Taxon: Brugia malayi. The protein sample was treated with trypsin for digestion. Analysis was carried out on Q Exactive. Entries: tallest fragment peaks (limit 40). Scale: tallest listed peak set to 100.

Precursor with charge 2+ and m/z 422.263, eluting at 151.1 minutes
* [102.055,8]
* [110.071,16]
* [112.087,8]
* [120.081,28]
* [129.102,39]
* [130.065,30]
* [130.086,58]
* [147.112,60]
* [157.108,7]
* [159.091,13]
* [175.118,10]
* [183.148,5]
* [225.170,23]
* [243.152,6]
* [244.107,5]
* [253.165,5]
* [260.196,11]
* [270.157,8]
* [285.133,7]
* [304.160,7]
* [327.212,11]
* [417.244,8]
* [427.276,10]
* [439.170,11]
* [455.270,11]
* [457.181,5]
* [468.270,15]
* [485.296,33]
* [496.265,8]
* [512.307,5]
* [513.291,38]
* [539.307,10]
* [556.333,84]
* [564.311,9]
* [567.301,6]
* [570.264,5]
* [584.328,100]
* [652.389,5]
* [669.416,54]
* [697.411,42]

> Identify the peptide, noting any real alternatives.
RIGWAIK
Chance of being right: 0.98

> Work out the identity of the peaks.
112.087 [immonium R-17], 129.102 [y1-18], 130.086 [y1-17], 147.112 [y1], 159.091 [immonium W], 244.107 [internal-GW], 253.165 [b2-17], 260.196 [y2], 327.212 [b3], 485.296 [a4], 496.265 [b4-17], 513.291 [b4], 556.333 [a5], 567.301 [b5-17], 584.328 [b5], 669.416 [a6], 697.411 [b6]

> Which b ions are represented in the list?
b3, b4, b5 and b6.

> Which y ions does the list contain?
y1 and y2.

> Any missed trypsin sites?
Yes, 1; the enzyme did not cut after R1.

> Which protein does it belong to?
Major sperm protein (A0A5S6PMP6), residues 41 to 47 (other genes whose proteins hold it: 2).